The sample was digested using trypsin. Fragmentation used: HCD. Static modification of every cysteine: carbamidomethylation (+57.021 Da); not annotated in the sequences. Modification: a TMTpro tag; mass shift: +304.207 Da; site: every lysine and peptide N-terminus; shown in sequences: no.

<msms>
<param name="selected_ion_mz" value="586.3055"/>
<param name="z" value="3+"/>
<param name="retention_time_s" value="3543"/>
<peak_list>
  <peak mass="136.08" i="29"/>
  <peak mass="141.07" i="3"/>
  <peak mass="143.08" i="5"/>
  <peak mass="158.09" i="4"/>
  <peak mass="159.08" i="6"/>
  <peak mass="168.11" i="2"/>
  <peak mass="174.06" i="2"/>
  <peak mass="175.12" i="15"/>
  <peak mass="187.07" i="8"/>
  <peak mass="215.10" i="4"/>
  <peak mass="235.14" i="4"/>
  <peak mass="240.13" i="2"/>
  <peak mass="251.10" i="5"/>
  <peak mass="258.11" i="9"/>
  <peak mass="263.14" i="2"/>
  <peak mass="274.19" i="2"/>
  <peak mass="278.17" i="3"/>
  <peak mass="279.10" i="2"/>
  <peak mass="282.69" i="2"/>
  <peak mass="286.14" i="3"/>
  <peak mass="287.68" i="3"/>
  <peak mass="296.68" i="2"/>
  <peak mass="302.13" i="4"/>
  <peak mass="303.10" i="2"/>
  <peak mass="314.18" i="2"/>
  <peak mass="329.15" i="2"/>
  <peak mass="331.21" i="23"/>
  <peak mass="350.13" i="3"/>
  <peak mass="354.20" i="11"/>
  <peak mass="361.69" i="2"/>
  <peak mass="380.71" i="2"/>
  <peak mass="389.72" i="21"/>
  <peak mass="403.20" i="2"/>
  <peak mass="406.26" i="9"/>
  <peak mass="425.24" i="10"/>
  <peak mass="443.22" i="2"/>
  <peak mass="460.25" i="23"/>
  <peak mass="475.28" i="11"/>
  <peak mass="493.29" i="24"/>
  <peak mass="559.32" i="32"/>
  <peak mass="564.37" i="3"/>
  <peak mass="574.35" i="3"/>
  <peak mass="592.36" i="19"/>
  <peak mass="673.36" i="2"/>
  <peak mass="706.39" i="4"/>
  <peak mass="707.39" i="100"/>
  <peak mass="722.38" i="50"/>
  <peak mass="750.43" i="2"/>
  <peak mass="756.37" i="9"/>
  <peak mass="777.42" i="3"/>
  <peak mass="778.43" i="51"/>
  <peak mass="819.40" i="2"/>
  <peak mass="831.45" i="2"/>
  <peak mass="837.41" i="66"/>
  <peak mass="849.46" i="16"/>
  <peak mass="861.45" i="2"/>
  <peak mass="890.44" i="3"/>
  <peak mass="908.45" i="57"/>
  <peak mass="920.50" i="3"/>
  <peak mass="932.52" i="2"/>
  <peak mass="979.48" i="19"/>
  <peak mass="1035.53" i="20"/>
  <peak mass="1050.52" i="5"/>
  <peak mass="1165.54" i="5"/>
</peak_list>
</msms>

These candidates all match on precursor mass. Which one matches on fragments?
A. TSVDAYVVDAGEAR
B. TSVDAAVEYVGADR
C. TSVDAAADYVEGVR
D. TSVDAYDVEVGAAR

Option C, TSVDAAADYVEGVR.

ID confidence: 0.99
What each peak is: b4 (707.39), y7 (837.41), y8 (908.45), b5 (778.43), y6 (722.38), y5 (559.32), immonium Y (136.08), b2 (493.29), y3 (331.21), y4 (460.25), b8 (1035.53), b3 (592.36), y9 (979.48), b6 (849.46), y1 (175.12), b2-H2O (475.28), internal DAA (258.11), b1 (406.26), internal DA (187.07), internal DA-CO (159.08), y10 (1050.52), y11 (1165.54), internal AA (143.08), internal DY-CO (251.10), internal VD (215.10), internal YV-CO (235.14), internal SVD (302.13), y1-NH3 (158.09), b7 (920.50), y8-H2O (890.44), internal ADY (350.13), internal VDA (286.14), a3 (564.37), b3-H2O (574.35), y3-NH3 (314.18), a5 (750.43), y4-NH3 (443.22), y2 (274.19), internal DY (279.10), y7-H2O (819.40), internal DAAA (329.15), b6-H2O (831.45), internal YV (263.14), y6++ (361.69)